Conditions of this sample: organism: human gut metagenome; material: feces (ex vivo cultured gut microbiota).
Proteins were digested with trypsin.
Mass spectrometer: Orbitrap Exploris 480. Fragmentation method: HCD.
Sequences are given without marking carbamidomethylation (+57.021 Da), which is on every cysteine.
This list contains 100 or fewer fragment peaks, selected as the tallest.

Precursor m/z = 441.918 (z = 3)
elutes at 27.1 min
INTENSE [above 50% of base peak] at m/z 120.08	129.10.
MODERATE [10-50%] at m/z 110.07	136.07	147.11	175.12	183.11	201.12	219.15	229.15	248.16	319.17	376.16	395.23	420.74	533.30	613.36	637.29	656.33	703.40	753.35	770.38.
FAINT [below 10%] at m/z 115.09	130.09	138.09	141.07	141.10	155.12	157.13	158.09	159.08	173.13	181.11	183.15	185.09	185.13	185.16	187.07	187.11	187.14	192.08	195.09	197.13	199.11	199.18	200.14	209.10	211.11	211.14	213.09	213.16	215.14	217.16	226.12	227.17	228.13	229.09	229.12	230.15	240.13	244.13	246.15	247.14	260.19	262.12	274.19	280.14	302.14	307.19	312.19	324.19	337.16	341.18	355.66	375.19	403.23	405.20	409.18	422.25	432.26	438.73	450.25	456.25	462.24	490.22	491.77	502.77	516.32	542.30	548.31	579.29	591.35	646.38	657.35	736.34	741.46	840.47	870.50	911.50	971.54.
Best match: EVLAAHGLTLGSR
Match probability: 99%
Other possibilities: none in contention
Modified residues: none
Calculated mass: 1322.7306 Da
Matched intensity: 27%
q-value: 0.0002
Measured neutral mass: 1322.732 Da
Residues the ladder does not order: E1-V2, T9-L10, G11-S12
Fragment ions:
- 110.07: immonium H
- 158.09: y1-NH3
- 175.12: y1
- 201.12: a2
- 211.11: b2-H2O
- 229.12: b2
- 280.14: internal-AAH
- 302.14: y3-NH3
- 319.17: y3
- 324.19: b3-H2O
- 337.16: internal-AAHG
- 395.23: b4-H2O
- 420.74: y8 2+
- 456.25: y9 2+
- 491.77: y10 2+
- 533.30: y5
- 548.31: y11 2+
- 646.38: y6
- 703.40: y7
- 840.47: y8
- 911.50: y9